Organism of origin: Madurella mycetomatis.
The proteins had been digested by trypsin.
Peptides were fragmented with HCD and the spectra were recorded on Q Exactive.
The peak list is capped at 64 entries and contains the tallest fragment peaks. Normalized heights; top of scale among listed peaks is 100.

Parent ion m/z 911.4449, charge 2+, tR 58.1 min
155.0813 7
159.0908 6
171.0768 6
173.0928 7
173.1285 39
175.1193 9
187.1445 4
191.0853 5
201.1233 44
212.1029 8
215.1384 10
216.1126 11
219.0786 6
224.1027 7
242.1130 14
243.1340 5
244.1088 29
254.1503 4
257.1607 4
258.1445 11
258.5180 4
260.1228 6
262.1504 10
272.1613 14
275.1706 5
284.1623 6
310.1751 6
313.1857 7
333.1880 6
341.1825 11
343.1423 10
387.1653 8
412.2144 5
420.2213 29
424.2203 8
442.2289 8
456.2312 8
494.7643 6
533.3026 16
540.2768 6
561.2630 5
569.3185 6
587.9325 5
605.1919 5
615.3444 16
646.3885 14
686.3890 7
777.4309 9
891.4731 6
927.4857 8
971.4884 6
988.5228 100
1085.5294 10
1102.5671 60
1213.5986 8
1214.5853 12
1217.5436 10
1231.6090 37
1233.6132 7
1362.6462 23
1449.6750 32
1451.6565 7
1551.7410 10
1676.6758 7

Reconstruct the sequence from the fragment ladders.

Precursor at m/z 911.4449 and 2+, hence neutral mass 1820.875 Da.

The y series is read from the C-terminus and starts from water plus a proton (19.018):
y1 175.1193: +156.1015 = R
y2 262.1504: +87.0311 = S
y3 333.1880: +71.0376 = A
y4 420.2213: +87.0333 = S
y5 533.3026: +113.0813 = L/I
y6 646.3885: +113.0859 = L/I
y7 777.4309: +131.0424 = M
y8 891.4731: +114.0422 = N
y9 988.5228: +97.0497 = P
y10 1102.5671: +114.0443 = N
y11 1231.6090: +129.0419 = E
y12 1362.6462: +131.0372 = M
y13 1449.6750: +87.0288 = S
MH+ exceeds the last y ion by 372.21, corresponding to an unassigned stretch

In the b series, reading runs from the N-terminus and begins at a proton (1.007):
b2 201.1233: +200.1160 = a gap that may be L/I + S, or T + V (this step gives no order)
b3 272.1613: +71.0380 = A

Joining the ladders at b 272.1613 and y 1449.6750: 101.05 = T

Together the steps give [200.1160]ATSMENPNMLLSASR, with each open stretch written as its mass. L stands for leucine or isoleucine, which have the same mass.

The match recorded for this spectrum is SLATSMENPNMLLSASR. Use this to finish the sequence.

SL accounts for the 200.1160 gap (calc. 200.116).
Peptide mass: 1820.876 Da (calculated).

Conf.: confident, 99%
Assignments:
y1 175.1193
y2 262.1504
y3 333.1880
y4 420.2213
y5 533.3026
y6 646.3885
y7 777.4309
y8 891.4731
y9 988.5228
y9(2+) 494.7643
y10 1102.5671
y11 1231.6090
y12 1362.6462
y13 1449.6750
b2 201.1233
b3 272.1613
y9-17 971.4884
y10-17 1085.5294
y11-18 1213.5986
y11-17 1214.5853
b3-18 254.1503
b5-18 442.2289
a2 173.1285
AT-18 internal 155.0813
AT internal 173.0928
SM-28 internal 191.0853
NP internal 212.1029
SM internal 219.0786
ATS-18 internal 242.1130
ATS internal 260.1228
PNM internal 343.1423